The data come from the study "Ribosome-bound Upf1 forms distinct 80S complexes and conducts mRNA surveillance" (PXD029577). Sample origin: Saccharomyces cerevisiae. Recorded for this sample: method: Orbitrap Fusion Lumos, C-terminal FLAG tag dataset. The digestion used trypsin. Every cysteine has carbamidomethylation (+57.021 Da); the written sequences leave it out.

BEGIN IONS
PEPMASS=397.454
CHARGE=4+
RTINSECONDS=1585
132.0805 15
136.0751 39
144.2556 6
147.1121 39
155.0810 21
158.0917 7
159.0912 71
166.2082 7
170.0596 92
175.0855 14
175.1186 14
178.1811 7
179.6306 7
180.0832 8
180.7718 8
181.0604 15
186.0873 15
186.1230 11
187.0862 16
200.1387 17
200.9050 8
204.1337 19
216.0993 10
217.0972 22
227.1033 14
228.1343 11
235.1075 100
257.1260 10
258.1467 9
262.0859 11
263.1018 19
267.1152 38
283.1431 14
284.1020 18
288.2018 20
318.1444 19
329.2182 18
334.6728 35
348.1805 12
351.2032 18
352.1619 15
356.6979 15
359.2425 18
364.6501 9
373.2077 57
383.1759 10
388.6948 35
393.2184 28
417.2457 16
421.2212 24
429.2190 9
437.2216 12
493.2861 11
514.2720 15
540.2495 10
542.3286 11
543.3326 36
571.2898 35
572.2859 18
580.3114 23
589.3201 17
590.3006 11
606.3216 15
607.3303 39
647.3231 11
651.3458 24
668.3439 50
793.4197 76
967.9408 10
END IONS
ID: FDFNAAKPSVHPEK
Confidence in the match: 0.90
Modifications: none | Chemical formula: C73H107N19O21 | Calculated monoisotopic mass: 1585.7889 Da | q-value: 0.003 | Protein: Peptide transporter PTR2 (PTR2, P32901) | Protein positions: 320-333 | Protein's organism: Saccharomyces cerevisiae | Measured neutral mass: 1585.787 Da | Residues whose order the peaks leave open: F1-D2, N4-K7, P8-H11, P12-E13
Fragment assignments:
mz,ion
147.1121,y1
235.1075,a2
257.1260,int. NAA
258.1467,y2-H2O
263.1018,b2
373.2077,y3
388.6948,b7-H2O 2+
393.2184,y11 3+
421.2212,int. PSVH
437.2216,b8-H2O 2+
580.3114,y11-H2O 2+
589.3201,y11 2+
647.3231,b12-H2O 2+
793.4197,y7